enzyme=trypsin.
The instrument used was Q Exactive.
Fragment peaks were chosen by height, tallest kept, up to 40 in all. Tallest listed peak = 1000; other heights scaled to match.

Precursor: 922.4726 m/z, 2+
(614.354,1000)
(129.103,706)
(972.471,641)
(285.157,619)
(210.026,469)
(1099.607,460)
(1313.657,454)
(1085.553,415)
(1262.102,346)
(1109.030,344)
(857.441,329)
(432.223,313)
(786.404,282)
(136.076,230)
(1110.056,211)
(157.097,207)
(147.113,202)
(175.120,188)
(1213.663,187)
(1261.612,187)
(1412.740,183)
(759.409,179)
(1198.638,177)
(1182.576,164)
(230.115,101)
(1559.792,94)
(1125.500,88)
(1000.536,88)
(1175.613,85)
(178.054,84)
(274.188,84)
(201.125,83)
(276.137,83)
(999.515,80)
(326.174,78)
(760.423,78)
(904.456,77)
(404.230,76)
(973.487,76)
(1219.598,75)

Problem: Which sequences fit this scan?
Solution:
1. GVQFVDLIDAGDPVEAAK - high, 99%

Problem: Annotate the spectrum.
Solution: 129.103 is a2; 147.113 is y1; 157.097 is b2; 201.125 is y2-NH3; 276.137 is int(QF); 285.157 is b3; 326.174 is int(PVE); 404.230 is a4; 432.223 is b4; 614.354 is y6; 759.409 is b7; 786.404 is y8; 857.441 is y9; 972.471 is y10; 1085.553 is y11; 1198.638 is y12; 1313.657 is y13; 1412.740 is y14; 1559.792 is y15

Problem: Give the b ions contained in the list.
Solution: b2, b3, b4 and b7.

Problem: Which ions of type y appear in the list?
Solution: y1, y6, y8, y9, y10, y11, y12, y13, y14 and y15.

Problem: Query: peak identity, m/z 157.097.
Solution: m/z 157.097 = b2; the first 2 residues (GV), charge 1+.